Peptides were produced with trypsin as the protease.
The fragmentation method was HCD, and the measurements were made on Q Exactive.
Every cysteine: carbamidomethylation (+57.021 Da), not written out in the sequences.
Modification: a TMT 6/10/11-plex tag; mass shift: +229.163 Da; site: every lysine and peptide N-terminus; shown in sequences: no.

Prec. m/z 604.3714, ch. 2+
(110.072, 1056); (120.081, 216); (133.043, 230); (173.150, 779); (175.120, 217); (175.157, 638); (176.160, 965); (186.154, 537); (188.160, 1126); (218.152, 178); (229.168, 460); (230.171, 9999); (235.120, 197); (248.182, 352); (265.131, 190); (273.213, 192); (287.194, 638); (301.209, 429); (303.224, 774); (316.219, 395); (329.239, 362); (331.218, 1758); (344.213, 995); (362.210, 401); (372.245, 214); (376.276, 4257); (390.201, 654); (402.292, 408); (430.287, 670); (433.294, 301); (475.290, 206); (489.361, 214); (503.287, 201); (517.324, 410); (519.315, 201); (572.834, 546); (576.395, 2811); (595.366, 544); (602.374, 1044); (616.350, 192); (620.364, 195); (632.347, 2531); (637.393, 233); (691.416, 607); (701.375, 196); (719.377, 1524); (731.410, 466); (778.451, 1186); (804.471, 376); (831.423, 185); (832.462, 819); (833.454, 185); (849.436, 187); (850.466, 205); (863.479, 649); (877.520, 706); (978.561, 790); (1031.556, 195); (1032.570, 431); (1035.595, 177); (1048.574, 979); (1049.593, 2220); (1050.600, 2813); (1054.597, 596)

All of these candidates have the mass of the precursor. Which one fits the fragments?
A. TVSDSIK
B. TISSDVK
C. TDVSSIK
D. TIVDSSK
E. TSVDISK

It's A: TVSDSIK.

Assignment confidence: 0.99
Interpreted peaks: 230.171 (cleaved tag), 376.276 (y1), 576.395 (y3), 632.347 (b4), 331.218 (b1), 719.377 (b5), 778.451 (y5), 832.462 (b6), 303.224 (a1), 877.520 (y6), 430.287 (b2), 691.416 (y4), 595.366 (precursor-H2O 2+), 517.324 (b3), 402.292 (a2), 804.471 (a6), 489.361 (y2)